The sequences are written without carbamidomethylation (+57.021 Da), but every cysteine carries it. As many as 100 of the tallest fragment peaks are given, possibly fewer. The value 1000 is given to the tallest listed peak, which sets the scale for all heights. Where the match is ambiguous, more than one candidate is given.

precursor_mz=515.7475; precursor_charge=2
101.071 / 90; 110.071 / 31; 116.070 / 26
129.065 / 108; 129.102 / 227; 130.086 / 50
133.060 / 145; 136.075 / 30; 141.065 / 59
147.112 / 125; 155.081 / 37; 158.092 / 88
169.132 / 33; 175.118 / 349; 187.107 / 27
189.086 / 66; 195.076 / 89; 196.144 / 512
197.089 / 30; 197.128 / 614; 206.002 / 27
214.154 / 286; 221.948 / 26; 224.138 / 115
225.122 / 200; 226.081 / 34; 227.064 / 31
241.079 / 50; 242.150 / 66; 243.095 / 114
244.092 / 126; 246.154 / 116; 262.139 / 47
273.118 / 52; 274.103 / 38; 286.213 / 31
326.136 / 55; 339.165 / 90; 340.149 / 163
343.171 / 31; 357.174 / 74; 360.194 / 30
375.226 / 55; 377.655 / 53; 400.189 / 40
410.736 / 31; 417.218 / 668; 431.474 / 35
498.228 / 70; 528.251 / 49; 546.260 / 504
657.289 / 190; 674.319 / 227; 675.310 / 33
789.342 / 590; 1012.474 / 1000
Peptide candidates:
  QLDQEGNAR | 99%
Modified residues: none; Precursor mass error: -3.4 ppm; Explained intensity: 51%; Observed mass: 1029.480 Da; Cleavage: one end was not made by the enzyme; Order taken from the database: Q1-L2
Peak annotations:
  175.118 y1
  246.154 y2
  360.194 y3
  417.218 y4
  546.260 y5
  674.319 y6
  789.342 y7
  242.150 b2
  357.174 b3
  158.092 y1-NH3
  343.171 y3-NH3
  400.189 y4-NH3
  528.251 y5-H2O
  657.289 y6-NH3
  224.138 b2-H2O
  225.122 b2-NH3
  339.165 b3-H2O
  340.149 b3-NH3
  101.071 a1
  214.154 a2
  244.092 internal-DQ

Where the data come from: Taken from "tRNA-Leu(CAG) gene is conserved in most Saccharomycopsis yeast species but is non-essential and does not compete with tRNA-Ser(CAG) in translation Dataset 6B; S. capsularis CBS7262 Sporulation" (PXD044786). The sample was taken from Saccharomycopsis capsularis. Sample details: strain: CBS7262; material: cells; treatment: sporulation conditions; medium: YM agar; time: 24 days at 25°C. The peptides result from digestion with trypsin. Instrument: Q Exactive. Fragment peaks have been charge-reduced to 1+ wherever their charge could be determined.